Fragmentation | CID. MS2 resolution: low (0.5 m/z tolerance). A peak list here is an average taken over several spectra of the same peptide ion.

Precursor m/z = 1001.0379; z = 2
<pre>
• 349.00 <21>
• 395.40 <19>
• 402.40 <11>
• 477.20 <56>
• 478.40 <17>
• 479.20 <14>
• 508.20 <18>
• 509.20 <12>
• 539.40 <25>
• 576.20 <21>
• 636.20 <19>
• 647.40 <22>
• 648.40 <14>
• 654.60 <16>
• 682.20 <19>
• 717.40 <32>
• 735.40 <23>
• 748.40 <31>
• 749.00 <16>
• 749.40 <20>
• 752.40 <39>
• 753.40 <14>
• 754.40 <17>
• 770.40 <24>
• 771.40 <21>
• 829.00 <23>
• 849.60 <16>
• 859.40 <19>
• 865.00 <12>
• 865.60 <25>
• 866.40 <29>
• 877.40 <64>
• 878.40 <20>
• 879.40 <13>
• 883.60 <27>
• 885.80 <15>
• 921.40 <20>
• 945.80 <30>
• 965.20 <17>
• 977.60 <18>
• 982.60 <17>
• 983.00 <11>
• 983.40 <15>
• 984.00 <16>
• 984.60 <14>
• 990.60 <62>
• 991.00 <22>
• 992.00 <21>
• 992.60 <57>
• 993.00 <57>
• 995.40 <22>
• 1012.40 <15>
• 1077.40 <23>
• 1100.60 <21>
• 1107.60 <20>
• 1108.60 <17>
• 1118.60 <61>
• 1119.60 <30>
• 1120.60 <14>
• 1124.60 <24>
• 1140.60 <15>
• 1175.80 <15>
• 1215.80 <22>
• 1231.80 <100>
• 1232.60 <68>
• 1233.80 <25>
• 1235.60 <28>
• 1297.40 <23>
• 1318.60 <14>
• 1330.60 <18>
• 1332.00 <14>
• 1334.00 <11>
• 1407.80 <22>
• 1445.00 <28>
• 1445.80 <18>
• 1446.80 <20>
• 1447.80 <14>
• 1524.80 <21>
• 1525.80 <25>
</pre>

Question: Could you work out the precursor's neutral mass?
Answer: By the relation M = (m/z − 1.00728) × 2, M is 2000.061 Da.

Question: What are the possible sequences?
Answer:
1) TLDGGLNVIQLETAVGAAMK: very high

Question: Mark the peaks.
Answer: 349.00: y3 +AMK, 477.20: y5 +GA, 576.20: y6 +V, 647.40: y7 +A, 748.40: y8 +T, 877.40: y9 +E, 990.60: y10 +L, 1118.60: y11 +Q, 1231.80: y12 +I, 1330.60: y13 +V, 770.40: b8, 883.60: b9 +I, 1124.60: b11 +QL, 1524.80: b15, 859.40: y9-H2O, 1100.60: y11-H2O, 539.40: b6-H2O, 752.40: b8-H2O, 865.60: b9-H2O, 866.40: b9-NH3, 1107.60: b11-NH3, 1235.60: b12-H2O, 1407.80: b14-H2O, 993.00: p-NH3++, 478.40: y5 isotope, 878.40: y9 isotope, 1108.60: b11-NH3 isotope, 1119.60: y11 isotope

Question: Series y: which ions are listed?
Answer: y3, y5, y6, y7, y8, y9, y10, y11, y12 and y13.

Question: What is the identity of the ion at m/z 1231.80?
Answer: That peak, m/z 1231.80, is y12: the last 12 residues (IQLETAVGAAMK), charge 1+.

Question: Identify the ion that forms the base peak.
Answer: At m/z 1231.80 the ion is y12, which denotes the last 12 residues (IQLETAVGAAMK), charge 1+.